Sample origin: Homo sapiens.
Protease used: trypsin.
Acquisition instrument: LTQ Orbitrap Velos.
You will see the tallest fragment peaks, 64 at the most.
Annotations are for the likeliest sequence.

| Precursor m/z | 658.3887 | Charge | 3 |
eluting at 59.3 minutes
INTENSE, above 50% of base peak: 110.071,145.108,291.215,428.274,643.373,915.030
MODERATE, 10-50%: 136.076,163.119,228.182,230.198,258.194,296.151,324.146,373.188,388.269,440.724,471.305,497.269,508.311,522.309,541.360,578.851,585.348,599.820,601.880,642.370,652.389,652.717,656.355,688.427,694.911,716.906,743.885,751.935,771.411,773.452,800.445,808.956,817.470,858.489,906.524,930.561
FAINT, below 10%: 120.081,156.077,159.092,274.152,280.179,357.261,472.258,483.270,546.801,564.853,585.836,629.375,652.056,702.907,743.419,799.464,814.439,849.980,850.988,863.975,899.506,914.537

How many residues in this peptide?
13 amino acid residues.

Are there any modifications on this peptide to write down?
Yes; an iTRAQ 4-plex tag on the N-terminus, an iTRAQ 4-plex tag on K7 and an iTRAQ 4-plex tag on K13.

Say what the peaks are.
y1	291.215
y2	428.274
whole tag	145.108
imm. H	110.071
b9²⁺	643.373
y12²⁺	858.489
b7²⁺	522.309
b1	258.194
y11²⁺	808.956
y4	688.427
b10²⁺	716.906
prec-NH3³⁺	652.717
y7²⁺	601.880
y3	541.360
y9²⁺	694.911
a1	230.198
y5	817.470
b8²⁺	578.851
y10²⁺	751.935
prec-H2O³⁺	652.389
y5-NH3	800.445
b3	471.305
b6	771.411
b11²⁺	773.452
y6	930.561
b4	585.348
b5	642.370
b2	357.261
y12-NH3²⁺	849.980
y5-H2O	799.464
y10-NH3²⁺	743.419
imm. F	120.081

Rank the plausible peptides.
- [iTRAQ4plex]-LVNNGEK[iTRAQ4plex]LEFLHK[iTRAQ4plex] (prob. 0.99)